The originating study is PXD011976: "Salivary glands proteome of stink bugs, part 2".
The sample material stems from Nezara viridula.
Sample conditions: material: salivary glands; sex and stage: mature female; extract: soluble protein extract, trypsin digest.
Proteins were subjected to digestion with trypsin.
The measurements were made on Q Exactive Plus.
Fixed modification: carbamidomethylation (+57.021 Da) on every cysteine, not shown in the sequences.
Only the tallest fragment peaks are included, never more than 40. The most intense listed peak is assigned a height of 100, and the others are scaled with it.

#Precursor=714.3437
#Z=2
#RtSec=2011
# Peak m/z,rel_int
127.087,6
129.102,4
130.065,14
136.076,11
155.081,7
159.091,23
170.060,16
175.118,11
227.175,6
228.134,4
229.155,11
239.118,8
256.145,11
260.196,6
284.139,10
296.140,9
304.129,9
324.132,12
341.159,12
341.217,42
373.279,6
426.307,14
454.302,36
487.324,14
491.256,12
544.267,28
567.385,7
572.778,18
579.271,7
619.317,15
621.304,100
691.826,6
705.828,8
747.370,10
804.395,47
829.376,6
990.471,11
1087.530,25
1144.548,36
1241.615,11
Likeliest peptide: WPGPWGQQSTQR, 0.99
Modifications: none
Formula: C64H90N20O18
Intensity explained: 60%
Source protein: RRM domain-containing protein (NEZAVI_LOCUS9636, A0A9P0HE87)
Residues: 512-523
Taxon: Nezara viridula
Precursor neutral mass: 1426.673 Da
Order not fixed by the main ion series: S9-Q11
Peak labels: 621.304 [y11++] | 804.395 [y7+] | 1144.548 [y10+] | 544.267 [y9++] | 1087.530 [y9+] | 159.091 [immonium W] | 572.778 [y10++] | 619.317 [y5+] | 491.256 [y4+] | 341.159 [b3+] | 990.471 [y8+] | 175.118 [y1+] | 256.145 [a2+] | 747.370 [y6+] | 284.139 [b2+] | 705.828 [prec-NH3++] | 155.081 [int(PG)] | 127.087 [int(PG-CO)]